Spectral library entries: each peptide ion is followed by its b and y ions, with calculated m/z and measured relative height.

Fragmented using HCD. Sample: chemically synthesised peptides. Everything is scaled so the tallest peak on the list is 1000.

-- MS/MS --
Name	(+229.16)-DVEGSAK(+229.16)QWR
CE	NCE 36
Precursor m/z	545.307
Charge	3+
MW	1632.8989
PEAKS
175.119:790 y1
345.197:520 b1
361.198:100 y2
423.761:40 y4++
444.266:250 b2
459.280:50 y5++
489.257:60 y3
502.796:40 y6++
531.306:700 y7++
573.332:1000 b7++
595.828:190 y8++
630.330:190 b4
637.361:850 b8++
645.362:660 y9++
717.362:180 b5
730.401:420 b9++
788.399:70 b6
846.515:10 y4
917.552:20 y5
1004.584:20 y6
1061.605:60 y7
1190.648:30 y8

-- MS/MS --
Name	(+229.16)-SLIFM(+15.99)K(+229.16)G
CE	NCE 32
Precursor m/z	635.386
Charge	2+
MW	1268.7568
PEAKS
317.202:650 b1
430.286:870 b2
433.297:310 y2
543.370:1000 b3
580.333:140 y3
597.870:160 b6++
690.439:380 b4
727.401:360 y4
837.474:90 b5
840.485:200 y5
953.569:100 y6

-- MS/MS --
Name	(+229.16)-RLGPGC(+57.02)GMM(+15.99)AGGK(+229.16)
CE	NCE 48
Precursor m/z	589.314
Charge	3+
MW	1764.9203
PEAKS
193.639:180 b1++
217.152:30 y2++
278.692:80 b3++
327.218:80 b4++
355.729:130 b5++
376.276:400 y1
386.271:280 b1
433.297:370 y2
435.745:230 b6++
464.255:510 b7++
490.319:1000 y3
499.355:40 b2
529.775:190 b8++
556.377:60 b3
561.356:570 y4
710.451:80 b5
870.482:50 b6
927.503:140 b7

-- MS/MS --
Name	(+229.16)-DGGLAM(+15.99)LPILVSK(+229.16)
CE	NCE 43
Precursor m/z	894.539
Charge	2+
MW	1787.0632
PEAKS
345.197:360 b1
376.276:440 y1
402.219:140 b2
459.240:520 b3
463.308:720 y2
562.376:380 y3
572.324:640 b4
643.361:1000 b5
675.460:300 y4
788.544:40 y5
790.397:220 b6
885.597:470 y6
903.481:110 b7
998.681:60 y7
1000.534:10 b8
1113.618:10 b9

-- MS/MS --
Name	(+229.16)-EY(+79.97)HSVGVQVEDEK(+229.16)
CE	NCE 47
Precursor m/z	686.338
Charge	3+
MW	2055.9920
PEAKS
359.213:370 b1
370.154:1000 b3++
376.276:570 y1
413.670:650 b4++
463.205:70 b5++
491.715:390 b6++
505.318:430 y2
602.242:250 b2
620.345:180 y3
739.301:180 b3
749.388:190 y4
826.333:40 b4
848.456:70 y5
982.423:90 b6

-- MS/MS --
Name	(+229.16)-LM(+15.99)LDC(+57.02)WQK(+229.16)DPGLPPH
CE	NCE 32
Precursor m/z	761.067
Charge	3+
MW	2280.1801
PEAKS
156.077:340 y1
253.130:210 y2
343.254:40 b1
350.182:1000 y3
463.266:20 y4
490.290:20 b2
603.374:10 b3
617.341:280 y6
718.401:60 b4
775.417:70 b8++
782.401:10 y11++
832.931:640 b9++
909.968:210 b11++
966.510:430 b12++
1015.036:10 b13++
1063.563:10 b14++
1064.511:10 b6

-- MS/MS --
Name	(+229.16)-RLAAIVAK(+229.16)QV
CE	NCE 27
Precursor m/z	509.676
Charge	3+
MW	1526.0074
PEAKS
246.145:197 y2
321.218:91 b4++
377.760:470 b5++
387.258:136 y5++
427.295:1000 b6++
462.813:651 b7++
603.403:470 y3
641.442:879 b8++
674.440:757 y4
705.471:121 b9++
754.514:167 b5
773.508:273 y5